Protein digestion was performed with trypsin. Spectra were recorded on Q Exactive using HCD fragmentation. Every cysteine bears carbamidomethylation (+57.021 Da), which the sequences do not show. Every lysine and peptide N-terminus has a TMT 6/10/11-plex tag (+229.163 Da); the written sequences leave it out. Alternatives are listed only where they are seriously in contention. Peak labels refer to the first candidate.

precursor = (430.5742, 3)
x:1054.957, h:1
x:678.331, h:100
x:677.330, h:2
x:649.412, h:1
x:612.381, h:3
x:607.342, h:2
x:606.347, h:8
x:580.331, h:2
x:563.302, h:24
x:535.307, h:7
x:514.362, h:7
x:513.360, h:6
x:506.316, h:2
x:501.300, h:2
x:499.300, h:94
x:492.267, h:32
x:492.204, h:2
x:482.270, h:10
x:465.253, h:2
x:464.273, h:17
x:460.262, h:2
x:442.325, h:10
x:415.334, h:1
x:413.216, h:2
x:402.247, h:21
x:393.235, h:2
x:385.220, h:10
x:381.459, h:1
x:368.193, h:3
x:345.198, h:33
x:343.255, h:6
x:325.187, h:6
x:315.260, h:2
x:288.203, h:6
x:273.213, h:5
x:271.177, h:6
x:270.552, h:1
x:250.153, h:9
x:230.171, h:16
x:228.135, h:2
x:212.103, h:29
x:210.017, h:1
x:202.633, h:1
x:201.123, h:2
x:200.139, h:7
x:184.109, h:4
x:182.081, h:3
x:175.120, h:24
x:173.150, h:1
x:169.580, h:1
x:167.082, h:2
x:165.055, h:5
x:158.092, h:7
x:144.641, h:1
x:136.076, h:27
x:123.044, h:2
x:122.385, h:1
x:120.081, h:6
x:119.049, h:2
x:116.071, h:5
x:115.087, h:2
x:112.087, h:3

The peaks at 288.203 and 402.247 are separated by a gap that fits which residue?
Peak-to-peak difference 114.044; matches asparagine (N), residue mass 114.043.

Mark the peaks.
112.09 Imm-R-NH3, 120.08 Imm-F, 158.09 y(1)-NH3, 175.12 y(1), 184.11 int. PN-CO, 200.14 int. NL-CO, 212.10 int. PN, 228.14 int. NL, 230.17 cleaved tag, 250.15 y(4) 2+, 271.18 y(2)-NH3, 288.20 y(2), 325.19 int. IPN, 345.20 b(1), 385.22 y(3)-NH3, 402.25 y(3), 464.27 a(2), 482.27 y(4)-NH3, 492.27 b(2), 499.30 y(4), 535.31 a(3), 563.30 b(3), 612.38 y(5), 678.33 b(4)

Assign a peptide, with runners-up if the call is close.
DFADIPNLR
Certainty: secure, 99%